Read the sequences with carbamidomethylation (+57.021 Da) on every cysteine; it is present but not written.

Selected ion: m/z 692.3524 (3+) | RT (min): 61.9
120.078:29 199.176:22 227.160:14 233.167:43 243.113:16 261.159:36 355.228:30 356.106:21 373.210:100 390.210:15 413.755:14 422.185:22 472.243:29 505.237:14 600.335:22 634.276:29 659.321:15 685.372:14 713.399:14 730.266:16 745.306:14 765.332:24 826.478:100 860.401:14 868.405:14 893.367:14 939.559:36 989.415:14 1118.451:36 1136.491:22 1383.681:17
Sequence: FLEDEMQNEILIQVPEK
Match confidence: 99%
Chemical formula: C92H147N21O31S; Mass error: +2.9 ppm; Explained intensity: 45%; Bonds covered: 8 of 16; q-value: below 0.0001; Protein: V-type proton ATPase 116 kDa subunit a 4 (Atp6v0a4, Q920R6); Organism: Mus musculus
Peaks accounted for: 120.078: F immonium; 233.167: a2; 261.159: b2; 373.210: y3; 390.210: b3; 413.755: y7 2+; 505.237: b4; 600.335: y5; 634.276: b5; 893.367: b7; 989.415: b8-H2O; 1118.451: b9-H2O

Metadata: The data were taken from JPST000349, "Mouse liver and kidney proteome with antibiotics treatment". The sample was prepared from Mus musculus. Liver and kidney membrane fractions (crude and plasma membrane), digested and analysed on a TripleTOF 5600 in information-dependent acquisition mode. The digestion used trypsin. The spectra were recorded on TripleTOF 5600.